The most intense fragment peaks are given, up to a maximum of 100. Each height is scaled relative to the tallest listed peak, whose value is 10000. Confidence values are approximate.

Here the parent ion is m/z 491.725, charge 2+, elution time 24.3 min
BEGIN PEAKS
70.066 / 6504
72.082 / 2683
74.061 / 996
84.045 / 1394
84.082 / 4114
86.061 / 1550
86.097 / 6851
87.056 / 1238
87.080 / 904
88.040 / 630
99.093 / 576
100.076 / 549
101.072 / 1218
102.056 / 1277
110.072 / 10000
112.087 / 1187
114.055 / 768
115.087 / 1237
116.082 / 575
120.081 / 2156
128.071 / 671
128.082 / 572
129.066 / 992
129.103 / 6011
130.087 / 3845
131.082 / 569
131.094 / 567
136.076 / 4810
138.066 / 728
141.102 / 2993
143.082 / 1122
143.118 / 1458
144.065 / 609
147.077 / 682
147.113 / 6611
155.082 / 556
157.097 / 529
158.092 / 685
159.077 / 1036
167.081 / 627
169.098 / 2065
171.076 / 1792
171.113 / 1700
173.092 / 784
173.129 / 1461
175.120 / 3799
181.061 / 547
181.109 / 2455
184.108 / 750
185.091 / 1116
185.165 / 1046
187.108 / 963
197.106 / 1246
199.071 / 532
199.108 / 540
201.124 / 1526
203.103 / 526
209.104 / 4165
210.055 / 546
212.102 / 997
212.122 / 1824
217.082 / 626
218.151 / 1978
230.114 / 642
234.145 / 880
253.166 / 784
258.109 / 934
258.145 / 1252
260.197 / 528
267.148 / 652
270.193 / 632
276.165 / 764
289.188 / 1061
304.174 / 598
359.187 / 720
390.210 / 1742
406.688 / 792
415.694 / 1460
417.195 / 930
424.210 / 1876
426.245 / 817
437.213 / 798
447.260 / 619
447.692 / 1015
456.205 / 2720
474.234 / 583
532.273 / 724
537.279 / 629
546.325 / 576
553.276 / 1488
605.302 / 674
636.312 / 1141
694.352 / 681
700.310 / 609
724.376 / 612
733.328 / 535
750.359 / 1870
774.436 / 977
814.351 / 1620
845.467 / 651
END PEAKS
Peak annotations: 175.120: y1+, 276.165: y2+, 390.210: y3+, 537.279: y4+, 700.310: y5+, 814.351: y6+, 456.205: y7++, 169.098: b2+, 158.092: y1-NH3+, 447.692: y7-NH3++, 141.102: a2+, 70.066: imm. P, 74.061: imm. T, 87.056: imm. N, 112.087: imm. R-NH3, 120.081: imm. F
Rank 1: APNM[+31.9898]FNTR
Posterior probability: 0.75
Other candidates: n/a
Observed mass: 981.435 Da

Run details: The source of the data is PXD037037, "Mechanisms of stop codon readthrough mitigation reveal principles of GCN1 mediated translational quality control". Species listed for the study: Caenorhabditis elegans and Homo sapiens. The peptides come from proteins digested with trypsin. Instrument used: Q Exactive HF. Fragmentation used: HCD.